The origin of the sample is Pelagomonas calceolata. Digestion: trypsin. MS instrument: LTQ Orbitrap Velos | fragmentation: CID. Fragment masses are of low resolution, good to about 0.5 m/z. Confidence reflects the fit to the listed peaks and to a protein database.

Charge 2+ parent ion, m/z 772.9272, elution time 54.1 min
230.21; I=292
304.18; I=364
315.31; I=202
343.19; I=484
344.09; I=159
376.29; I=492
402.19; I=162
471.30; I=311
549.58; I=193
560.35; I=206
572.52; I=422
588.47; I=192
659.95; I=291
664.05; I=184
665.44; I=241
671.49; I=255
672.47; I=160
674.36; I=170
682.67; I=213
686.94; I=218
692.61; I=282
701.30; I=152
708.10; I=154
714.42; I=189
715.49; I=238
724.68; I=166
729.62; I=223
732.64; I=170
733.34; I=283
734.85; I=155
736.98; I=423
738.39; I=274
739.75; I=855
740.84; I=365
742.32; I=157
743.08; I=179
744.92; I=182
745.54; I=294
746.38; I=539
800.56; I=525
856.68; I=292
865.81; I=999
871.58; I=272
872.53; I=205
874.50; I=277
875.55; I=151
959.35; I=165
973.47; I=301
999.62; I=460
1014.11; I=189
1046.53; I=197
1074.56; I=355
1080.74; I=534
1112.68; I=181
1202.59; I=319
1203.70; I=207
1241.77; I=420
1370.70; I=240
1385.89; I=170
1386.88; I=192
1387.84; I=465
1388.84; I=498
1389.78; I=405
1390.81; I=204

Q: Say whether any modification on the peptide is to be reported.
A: Yes, the peptide has a TMT 6/10/11-plex tag on the N-terminus.

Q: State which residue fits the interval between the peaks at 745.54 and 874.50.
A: Taking the difference yields 128.96, in agreement with glutamate (E), residue mass 129.04.

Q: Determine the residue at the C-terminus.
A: R, that is, arginine.

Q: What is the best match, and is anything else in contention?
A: [+229.1629]-LQTVEAQIEER
P(correct): 0.99

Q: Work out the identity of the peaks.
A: 800.56 b5, 343.19 b1, 999.62 b7, 572.52 b3, 1241.77 b9, 304.18 y2, 1074.56 y9, 1202.59 y10, 471.30 b2, 973.47 y8, 745.54 y6, 874.50 y7, 871.58 b6, 671.49 b4, 1370.70 b10, 1203.70 y10 M+1, 315.31 a1, 1112.68 b8, 674.36 y5, 875.55 y7 M+1